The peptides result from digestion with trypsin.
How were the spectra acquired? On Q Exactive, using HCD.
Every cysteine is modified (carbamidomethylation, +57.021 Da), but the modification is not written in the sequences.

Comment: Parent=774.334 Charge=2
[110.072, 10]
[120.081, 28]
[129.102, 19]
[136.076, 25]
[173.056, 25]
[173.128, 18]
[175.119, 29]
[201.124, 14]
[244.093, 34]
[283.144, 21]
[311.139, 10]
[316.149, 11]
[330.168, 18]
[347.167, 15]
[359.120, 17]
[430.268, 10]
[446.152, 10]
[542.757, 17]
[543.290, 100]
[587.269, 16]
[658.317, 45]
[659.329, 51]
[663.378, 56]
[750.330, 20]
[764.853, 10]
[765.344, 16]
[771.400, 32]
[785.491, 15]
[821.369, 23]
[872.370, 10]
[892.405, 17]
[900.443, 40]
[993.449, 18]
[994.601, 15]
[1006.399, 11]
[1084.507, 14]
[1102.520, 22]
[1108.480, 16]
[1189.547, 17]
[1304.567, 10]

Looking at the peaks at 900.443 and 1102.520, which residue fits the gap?
The residue mass of tryptophan (W) with oxidation is 202.074, which matches the gap of 202.077.

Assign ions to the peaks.
y(1): 175.119
y(3): 347.167
y(5): 543.290
y(6): 658.317
y(7): 771.400
y(8): 900.443
y(9): 1102.520
y(10): 1189.547
y(11): 1304.567
b(2): 173.056
b(3): 244.093
b(4): 359.120
b(5): 446.152
y(9)-H2O: 1084.507
y(9)-H2O(2+): 542.757

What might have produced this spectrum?
DGADSW(ox)EIDPVGDR, probability 0.90

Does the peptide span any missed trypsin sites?
None were missed.